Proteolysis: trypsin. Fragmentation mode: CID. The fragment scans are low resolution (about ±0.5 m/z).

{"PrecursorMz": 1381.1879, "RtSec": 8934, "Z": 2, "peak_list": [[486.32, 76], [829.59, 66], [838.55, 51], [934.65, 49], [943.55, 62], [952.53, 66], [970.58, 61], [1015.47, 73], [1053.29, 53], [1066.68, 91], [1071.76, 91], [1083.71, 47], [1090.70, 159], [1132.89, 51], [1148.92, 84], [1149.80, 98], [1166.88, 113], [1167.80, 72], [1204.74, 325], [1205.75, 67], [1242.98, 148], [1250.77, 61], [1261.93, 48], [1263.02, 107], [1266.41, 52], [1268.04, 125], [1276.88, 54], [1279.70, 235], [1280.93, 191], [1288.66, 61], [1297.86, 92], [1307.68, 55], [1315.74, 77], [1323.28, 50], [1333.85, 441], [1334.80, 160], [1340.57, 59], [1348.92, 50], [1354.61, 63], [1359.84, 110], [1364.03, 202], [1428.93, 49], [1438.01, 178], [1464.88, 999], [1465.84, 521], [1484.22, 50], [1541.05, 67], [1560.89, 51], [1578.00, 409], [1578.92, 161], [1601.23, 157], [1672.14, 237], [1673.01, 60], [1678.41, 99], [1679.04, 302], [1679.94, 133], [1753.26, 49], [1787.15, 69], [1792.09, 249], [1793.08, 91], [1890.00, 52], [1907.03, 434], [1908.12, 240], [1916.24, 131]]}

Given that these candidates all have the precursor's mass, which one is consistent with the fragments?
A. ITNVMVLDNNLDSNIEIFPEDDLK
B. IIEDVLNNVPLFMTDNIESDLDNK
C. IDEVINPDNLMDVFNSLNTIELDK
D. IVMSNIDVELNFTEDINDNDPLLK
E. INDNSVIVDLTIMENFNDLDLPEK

E, INDNSVIVDLTIMENFNDLDLPEK.

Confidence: secure
Labelled peaks:
829.59  y7
943.55  y8 +N
1090.70  y9 +F
1204.74  y10 +N
1333.85  y11 +E
1464.88  y12 +M
1578.00  y13 +I
1679.04  y14 +T
1792.09  y15 +L
1907.03  y16 +D
1268.04  y22++
970.58  b9
1083.71  b10 +L
1297.86  b12 +TI
1428.93  b13 +M
1672.14  b15 +EN
1560.89  y13-NH3
1890.00  y16-NH3
838.55  b8-NH3
952.53  b9-H2O
1066.68  b10-NH3
1166.88  b11-H2O
1541.05  b14-NH3
1916.24  b17-NH3
1205.75  y10 iso1
1334.80  y11 iso1
1465.84  y12 iso1
1578.92  y13 iso1
1673.01  b15 iso1
1679.94  y14 iso1
1793.08  y15 iso1
1908.12  y16 iso1